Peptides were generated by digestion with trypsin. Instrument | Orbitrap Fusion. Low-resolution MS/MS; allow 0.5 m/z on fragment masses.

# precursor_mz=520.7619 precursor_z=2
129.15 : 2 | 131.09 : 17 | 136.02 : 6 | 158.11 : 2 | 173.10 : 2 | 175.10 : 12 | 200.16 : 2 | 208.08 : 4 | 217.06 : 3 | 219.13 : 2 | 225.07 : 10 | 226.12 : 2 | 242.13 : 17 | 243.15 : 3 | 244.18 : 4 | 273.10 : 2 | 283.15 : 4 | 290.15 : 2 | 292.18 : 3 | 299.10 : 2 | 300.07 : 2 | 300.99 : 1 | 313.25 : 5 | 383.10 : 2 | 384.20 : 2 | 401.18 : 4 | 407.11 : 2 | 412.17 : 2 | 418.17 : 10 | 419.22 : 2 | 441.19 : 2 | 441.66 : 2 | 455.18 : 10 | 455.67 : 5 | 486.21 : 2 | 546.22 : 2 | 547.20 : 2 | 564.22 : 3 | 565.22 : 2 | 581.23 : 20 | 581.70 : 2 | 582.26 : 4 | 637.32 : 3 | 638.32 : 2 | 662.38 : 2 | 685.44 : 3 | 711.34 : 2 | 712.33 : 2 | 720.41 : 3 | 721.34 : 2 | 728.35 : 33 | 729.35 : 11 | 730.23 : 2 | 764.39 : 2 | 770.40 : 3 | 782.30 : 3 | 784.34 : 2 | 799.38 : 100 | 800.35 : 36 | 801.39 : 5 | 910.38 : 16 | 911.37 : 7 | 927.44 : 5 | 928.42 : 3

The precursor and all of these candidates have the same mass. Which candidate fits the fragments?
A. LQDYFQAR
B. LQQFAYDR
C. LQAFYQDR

It is C, LQAFYQDR. Matched b and y ions: 4 for A, 5 for B and 9 for C.

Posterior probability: 0.99
Annotated peaks: y1 (175.10), y2 (290.15), y3 (418.17), y4 (581.23), y5 (728.35), y6 (799.38), y7 (927.44), b2 (242.13), b3 (313.25), y2-NH3 (273.10), y3-NH3 (401.18), y4-NH3 (564.22), y5-NH3 (711.34), y6-NH3 (782.30), y7-NH3 (910.38), y7-H2O++ (455.18), b2-NH3 (225.07), imm(Y) (136.02), y3 isotope (419.22), y4-NH3 isotope (565.22), y5 isotope (729.35), y6 isotope (800.35), y7-NH3 isotope (911.37), y7 isotope (928.42)